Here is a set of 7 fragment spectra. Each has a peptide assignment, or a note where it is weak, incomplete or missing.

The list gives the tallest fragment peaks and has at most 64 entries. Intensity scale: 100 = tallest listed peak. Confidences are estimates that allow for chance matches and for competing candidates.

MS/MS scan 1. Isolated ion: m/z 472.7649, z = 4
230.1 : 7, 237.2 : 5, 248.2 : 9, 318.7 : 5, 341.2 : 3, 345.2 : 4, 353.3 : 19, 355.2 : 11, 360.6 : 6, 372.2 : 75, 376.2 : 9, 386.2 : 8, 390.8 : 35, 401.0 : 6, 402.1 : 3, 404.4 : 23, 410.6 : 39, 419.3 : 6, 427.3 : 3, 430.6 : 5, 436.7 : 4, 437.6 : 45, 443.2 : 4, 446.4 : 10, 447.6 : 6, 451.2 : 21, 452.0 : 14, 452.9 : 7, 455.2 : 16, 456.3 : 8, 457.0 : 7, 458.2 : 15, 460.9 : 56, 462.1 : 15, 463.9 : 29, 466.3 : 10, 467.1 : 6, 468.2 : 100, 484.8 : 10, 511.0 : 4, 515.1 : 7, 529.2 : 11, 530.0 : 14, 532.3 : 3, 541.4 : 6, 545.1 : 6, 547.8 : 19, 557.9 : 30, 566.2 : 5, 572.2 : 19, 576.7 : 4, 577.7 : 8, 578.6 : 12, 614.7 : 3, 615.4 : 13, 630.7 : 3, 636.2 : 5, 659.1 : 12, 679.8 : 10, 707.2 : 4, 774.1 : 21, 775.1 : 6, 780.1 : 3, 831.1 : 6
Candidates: unknown

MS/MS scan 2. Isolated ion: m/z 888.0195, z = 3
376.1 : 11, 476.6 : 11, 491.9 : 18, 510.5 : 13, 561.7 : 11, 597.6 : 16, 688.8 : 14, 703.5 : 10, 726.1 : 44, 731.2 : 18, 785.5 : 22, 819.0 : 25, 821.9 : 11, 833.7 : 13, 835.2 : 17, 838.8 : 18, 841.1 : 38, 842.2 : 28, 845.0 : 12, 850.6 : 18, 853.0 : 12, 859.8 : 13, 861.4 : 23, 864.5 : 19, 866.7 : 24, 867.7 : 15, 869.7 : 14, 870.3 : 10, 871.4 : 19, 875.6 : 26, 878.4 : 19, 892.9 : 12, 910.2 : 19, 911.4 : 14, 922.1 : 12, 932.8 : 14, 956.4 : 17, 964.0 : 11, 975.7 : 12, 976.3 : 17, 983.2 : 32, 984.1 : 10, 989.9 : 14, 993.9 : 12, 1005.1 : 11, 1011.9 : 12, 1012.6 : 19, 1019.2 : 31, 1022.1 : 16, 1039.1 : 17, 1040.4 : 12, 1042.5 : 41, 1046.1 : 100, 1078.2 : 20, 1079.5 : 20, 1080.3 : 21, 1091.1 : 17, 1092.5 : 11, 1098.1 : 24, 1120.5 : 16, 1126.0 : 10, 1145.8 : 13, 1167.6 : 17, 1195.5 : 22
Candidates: unknown

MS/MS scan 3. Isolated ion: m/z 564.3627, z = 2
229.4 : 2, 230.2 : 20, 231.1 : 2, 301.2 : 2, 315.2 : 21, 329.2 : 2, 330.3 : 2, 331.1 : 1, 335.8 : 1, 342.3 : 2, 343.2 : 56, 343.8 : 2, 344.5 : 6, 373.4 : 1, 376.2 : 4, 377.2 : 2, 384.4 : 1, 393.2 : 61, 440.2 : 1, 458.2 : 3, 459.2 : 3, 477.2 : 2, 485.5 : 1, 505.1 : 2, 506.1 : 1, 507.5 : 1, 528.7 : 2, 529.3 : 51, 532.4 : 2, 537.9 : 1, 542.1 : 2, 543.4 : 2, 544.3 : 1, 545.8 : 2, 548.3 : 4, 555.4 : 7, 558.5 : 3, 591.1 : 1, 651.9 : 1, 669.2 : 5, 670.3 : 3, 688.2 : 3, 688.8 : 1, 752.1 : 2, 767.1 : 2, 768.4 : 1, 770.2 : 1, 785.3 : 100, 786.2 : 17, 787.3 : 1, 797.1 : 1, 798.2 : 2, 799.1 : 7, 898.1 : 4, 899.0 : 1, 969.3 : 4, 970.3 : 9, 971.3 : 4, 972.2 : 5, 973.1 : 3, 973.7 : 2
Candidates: no peptide assigned

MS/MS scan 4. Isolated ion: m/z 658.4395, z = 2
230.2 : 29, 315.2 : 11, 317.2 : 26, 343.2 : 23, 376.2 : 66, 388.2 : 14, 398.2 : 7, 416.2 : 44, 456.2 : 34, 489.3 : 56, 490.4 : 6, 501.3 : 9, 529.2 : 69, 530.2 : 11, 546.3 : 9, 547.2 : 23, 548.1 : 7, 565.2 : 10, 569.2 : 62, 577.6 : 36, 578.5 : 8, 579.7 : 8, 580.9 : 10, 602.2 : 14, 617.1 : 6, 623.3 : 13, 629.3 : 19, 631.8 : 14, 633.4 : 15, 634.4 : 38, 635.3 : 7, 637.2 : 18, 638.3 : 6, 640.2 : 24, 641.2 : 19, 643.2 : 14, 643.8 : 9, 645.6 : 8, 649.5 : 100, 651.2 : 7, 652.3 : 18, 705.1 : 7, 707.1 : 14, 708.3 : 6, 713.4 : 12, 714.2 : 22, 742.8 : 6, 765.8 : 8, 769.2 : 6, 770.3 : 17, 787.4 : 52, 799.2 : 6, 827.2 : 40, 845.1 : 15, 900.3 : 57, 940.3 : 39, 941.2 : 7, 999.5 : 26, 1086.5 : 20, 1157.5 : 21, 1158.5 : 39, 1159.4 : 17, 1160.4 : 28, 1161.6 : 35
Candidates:
  [TMT6plex]-SVLQGLLK[TMT6plex] 75%
  anything else 25%
Marked peaks: {"b1": 317.2, "y1": 376.2, "a2": 388.2, "b2-H2O": 398.2, "b2": 416.2, "y2": 489.3, "y2 13C": 490.4, "a3": 501.3, "b3": 529.2, "b3 13C": 530.2, "y3": 602.2, "b4-NH3": 640.2, "parent-H2O 2+": 649.5, "b5": 714.2, "y5-H2O": 769.2, "y5-NH3": 770.3, "y5": 787.4, "b6": 827.2, "y6": 900.3, "b7": 940.3, "b7 13C": 941.2, "y7": 999.5}

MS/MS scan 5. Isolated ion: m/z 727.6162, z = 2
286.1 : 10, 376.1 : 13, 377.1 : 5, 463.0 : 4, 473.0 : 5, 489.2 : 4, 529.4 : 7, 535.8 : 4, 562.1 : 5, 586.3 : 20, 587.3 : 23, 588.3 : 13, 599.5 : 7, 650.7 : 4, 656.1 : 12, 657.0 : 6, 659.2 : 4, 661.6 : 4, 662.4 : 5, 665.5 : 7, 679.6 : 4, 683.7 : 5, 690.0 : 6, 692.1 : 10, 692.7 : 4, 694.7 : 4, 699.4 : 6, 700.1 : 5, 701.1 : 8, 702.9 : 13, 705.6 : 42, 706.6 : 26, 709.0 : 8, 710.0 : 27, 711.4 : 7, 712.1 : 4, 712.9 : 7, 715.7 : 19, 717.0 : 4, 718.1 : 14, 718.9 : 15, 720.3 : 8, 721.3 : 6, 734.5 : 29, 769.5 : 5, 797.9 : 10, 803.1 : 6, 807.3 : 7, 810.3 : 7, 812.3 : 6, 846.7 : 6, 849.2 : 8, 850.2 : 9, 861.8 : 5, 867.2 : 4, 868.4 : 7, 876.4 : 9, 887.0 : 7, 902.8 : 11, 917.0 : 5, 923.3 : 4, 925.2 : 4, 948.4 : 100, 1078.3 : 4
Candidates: no confident match

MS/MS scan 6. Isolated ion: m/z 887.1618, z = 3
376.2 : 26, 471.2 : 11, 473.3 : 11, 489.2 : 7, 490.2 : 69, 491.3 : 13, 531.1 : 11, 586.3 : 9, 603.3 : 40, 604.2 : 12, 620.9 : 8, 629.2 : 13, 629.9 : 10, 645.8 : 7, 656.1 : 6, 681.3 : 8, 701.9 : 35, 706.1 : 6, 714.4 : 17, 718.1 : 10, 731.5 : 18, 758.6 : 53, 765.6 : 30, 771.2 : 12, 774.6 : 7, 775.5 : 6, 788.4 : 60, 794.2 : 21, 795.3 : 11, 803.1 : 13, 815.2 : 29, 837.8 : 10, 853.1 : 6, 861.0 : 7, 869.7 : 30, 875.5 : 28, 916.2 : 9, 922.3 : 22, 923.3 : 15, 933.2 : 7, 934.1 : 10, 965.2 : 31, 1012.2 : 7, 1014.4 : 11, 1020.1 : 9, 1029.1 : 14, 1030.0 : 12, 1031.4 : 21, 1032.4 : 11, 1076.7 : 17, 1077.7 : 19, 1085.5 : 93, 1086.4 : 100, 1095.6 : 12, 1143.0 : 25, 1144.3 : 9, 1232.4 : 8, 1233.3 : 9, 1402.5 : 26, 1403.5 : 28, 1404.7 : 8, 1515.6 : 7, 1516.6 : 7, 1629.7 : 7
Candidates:
  [TMT6plex]-MEAAGLAVILGFLLLAGGSVGDEAR 80%
  anything else 20%
Marked peaks: {"y4 or b2": 490.2, "y13 2+ or y6-NH3": 629.2, "b12 2+": 701.9, "y15 2+": 731.5, "b13 2+": 758.6, "y16 2+": 788.4, "b14 2+": 815.2, "y21 2+ or y11-NH3": 1014.4, "y11": 1031.4, "y11 13C": 1032.4, "b21-H2O 2+ or y23-H2O 2+": 1076.7, "b22 2+": 1143.0, "b12": 1402.5, "b12 13C": 1403.5, "b13": 1515.6, "b13 13C": 1516.6}

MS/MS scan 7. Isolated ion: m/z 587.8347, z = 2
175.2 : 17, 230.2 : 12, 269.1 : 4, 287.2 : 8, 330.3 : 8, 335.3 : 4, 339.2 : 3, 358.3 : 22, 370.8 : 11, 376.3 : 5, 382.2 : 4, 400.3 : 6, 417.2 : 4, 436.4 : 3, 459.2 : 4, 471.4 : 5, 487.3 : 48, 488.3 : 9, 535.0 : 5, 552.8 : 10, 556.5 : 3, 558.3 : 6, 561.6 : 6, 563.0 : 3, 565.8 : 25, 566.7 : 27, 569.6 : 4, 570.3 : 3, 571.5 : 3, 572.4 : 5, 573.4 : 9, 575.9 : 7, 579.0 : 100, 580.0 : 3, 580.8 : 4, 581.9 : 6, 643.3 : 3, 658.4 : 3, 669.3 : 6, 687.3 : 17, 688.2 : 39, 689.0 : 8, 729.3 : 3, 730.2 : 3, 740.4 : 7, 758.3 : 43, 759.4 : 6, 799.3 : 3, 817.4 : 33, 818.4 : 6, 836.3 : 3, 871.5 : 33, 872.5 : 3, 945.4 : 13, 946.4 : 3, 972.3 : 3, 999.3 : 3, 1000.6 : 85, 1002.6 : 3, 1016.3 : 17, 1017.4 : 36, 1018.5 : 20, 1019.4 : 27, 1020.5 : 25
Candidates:
  [TMT6plex]-QEVTALER 85%
  anything else 15%
Marked peaks: {"y1": 175.2, "y2-NH3": 287.2, "a1": 330.3, "b1": 358.3, "y3": 417.2, "a2": 459.2, "b2": 487.3, "a3": 558.3, "y5-NH3": 572.4, "parent-H2O 2+": 579.0, "b4-H2O": 669.3, "b4": 687.3, "y6": 688.2, "y6 13C": 689.0, "b5-H2O": 740.4, "b5": 758.3, "b5 13C": 759.4, "y7": 817.4, "y7 13C": 818.4, "b6": 871.5, "b6 13C": 872.5, "b7": 1000.6}

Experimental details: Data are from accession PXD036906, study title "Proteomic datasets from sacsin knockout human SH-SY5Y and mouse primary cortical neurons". Origin (species): Mus musculus. The sample was digested using trypsin. The fragmentation method was CID. The fragment scans are low resolution (about ±0.5 m/z).